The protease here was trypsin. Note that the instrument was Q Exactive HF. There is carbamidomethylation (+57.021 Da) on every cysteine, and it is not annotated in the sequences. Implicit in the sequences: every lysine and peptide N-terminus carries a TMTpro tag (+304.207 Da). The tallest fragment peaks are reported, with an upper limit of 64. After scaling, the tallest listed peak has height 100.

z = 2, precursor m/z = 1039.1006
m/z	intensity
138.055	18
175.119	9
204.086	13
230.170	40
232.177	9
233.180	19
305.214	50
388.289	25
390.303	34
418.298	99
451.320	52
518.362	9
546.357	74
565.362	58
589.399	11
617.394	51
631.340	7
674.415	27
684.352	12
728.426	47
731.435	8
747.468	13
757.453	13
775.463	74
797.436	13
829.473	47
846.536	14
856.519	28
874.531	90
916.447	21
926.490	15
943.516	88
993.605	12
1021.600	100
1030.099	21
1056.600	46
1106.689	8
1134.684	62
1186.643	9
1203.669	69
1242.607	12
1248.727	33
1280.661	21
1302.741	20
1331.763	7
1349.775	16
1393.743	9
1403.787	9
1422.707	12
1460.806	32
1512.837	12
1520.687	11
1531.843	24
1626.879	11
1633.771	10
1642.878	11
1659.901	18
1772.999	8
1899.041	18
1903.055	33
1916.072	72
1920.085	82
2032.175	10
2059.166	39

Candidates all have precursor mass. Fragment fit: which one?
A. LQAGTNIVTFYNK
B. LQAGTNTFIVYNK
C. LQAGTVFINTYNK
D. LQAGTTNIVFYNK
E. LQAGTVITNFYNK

Candidate C, LQAGTVFINTYNK.

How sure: 0.99
What each peak is: tag ion (305.214) | a1 (390.303) | b1 (418.298) | y1 (451.320) | a2 (518.362) | b2 (546.357) | y2 (565.362) | a3 (589.399) | b3 (617.394) | b4 (674.415) | y3 (728.426) | a5 (747.468) | b5-H2O (757.453) | b5 (775.463) | y4 (829.473) | a6 (846.536) | b6-H2O (856.519) | b6 (874.531) | y5-NH3 (926.490) | y5 (943.516) | a7 (993.605) | b7 (1021.600) | precursor-H2O(2+) (1030.099) | y6 (1056.600) | a8 (1106.689) | b8 (1134.684) | y7-NH3 (1186.643) | y7 (1203.669) | b9 (1248.727) | y8 (1302.741) | b10-H2O (1331.763) | b10 (1349.775) | y9 (1403.787) | y10 (1460.806) | b11 (1512.837) | y11 (1531.843) | b12 (1626.879) | y12-NH3 (1642.878) | y12 (1659.901)